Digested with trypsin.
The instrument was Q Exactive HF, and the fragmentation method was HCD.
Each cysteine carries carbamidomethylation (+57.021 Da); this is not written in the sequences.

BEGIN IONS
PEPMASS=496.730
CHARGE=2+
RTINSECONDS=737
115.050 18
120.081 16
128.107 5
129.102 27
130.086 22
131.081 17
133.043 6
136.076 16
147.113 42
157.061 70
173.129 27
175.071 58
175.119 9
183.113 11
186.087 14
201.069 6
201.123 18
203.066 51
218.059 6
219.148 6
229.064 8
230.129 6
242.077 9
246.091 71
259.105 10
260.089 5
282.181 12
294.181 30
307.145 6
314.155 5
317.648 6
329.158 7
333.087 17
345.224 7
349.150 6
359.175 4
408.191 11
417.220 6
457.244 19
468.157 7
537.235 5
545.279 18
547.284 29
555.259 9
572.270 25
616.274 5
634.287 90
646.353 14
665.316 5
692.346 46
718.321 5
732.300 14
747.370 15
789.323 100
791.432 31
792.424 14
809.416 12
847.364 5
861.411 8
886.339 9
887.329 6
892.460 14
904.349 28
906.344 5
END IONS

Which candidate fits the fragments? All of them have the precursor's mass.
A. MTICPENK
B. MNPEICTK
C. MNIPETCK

Candidate C.

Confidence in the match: 99%
Peaks accounted for: 147.113 [y1], 307.145 [y2], 408.191 [y3], 537.235 [y4], 634.287 [y5], 317.648 [y5 2+], 747.370 [y6], 861.411 [y7], 246.091 [b2], 359.175 [b3], 129.102 [y1-H2O], 130.086 [y1-NH3], 616.274 [y5-H2O], 229.064 [b2-NH3], 133.043 [Imm-C(cam)]